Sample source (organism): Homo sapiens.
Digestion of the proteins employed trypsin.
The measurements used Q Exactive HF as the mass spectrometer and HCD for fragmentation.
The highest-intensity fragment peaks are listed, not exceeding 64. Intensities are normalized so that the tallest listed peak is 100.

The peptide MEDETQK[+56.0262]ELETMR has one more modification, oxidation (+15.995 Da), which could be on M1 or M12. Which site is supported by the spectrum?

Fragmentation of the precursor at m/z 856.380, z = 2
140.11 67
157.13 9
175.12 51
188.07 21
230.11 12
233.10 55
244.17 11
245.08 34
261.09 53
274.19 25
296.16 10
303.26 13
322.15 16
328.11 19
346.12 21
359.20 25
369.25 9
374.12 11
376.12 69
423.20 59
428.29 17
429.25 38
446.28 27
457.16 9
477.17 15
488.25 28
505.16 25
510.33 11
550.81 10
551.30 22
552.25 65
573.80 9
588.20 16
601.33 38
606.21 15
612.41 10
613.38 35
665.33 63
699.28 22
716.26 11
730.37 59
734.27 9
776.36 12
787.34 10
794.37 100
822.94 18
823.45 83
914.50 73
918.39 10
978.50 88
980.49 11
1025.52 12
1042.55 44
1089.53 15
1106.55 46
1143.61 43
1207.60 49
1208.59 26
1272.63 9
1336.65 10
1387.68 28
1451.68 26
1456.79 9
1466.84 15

Position of the modification: M12. Written out: MEDETQK[+56.0262]ELETM[+15.9949]R. ion(s): b3 at 376.12, y6 at 794.37 and y7 at 978.50 | fits: M12 | does not fit: M1.

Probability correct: 0.90
What each peak is:
y1: 175.12
internal-TQ: 230.11
a2: 233.10
internal-ED: 245.08
b2: 261.09
y2: 322.15
internal-DET-H2O: 328.11
internal-DET: 346.12
y3-CH4SO: 359.20
internal-EDE: 374.12
b3: 376.12
y3: 423.20
a4: 477.17
y4-CH4SO: 488.25
b4: 505.16
y4: 552.25
b5-H2O: 588.20
y5-CH4SO: 601.33
b5: 606.21
y5: 665.33
b6-H2O: 716.26
y6-CH4SO: 730.37
b6: 734.27
y6-H2O: 776.36
y6: 794.37
y7-CH4SO: 914.50
b7: 918.39
y7: 978.50
y8-CH4SO: 1042.55
y8-NH3: 1089.53
y8: 1106.55
y9-CH4SO: 1143.61
y9: 1207.60
y10: 1336.65
y11-CH4SO: 1387.68
y11: 1451.68